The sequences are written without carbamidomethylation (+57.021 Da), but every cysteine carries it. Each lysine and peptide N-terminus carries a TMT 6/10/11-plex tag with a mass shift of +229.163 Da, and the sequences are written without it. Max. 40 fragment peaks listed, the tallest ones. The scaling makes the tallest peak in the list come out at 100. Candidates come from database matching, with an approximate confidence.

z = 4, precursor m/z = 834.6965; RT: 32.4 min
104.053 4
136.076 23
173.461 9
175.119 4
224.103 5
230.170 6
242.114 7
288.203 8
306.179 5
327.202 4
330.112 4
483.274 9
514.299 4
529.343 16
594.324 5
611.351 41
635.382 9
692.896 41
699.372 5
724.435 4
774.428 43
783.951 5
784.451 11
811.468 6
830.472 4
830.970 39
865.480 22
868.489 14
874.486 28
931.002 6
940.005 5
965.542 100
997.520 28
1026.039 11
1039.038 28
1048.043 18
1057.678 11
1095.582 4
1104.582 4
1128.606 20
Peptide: QKQTLPDDYLSMDTLYPGSLPPELR 99%
Chemical formula: C144[13C]8H241N33[15N]2O46S | Monoisotopic mass: 3334.7525 Da | Error: +1.3 ppm | Species: Homo sapiens | Precursor neutral mass: 3334.757 Da
Fragment assignments: immonium M at 104.05, immonium Y at 136.08, y_1 at 175.12, int PGS-H2O at 224.10, whole tag at 230.17, int PGS at 242.11, y_2 at 288.20, y_5^2 at 306.18, y_9^2 at 483.27, y_4 at 514.30, b_5^2 at 529.34, y_5-NH3 at 594.32, y_5 at 611.35, b_7^2 at 635.38, b_8^2 at 692.90, y_6 at 724.44, b_9^2 at 774.43, y_7 at 811.47, b_10^2 at 830.97, b_11-H2O^2 at 865.48, y_8 at 868.49, b_11^2 at 874.49, b_12-H2O^2 at 931.00, b_12^2 at 940.01, y_9 at 965.54, b_13^2 at 997.52, b_14-H2O^2 at 1039.04, b_14^2 at 1048.04, b_5 at 1057.68, b_15-H2O^2 at 1095.58, b_15^2 at 1104.58, y_10 at 1128.61

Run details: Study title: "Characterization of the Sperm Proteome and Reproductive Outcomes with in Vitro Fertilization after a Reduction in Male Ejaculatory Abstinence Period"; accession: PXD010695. Source organism: Homo sapiens. Conditions of this sample: material: sperm from semen; clinical group: normal. Peptides were generated by digestion with trypsin. Spectra from Orbitrap Fusion, fragmentation method HCD.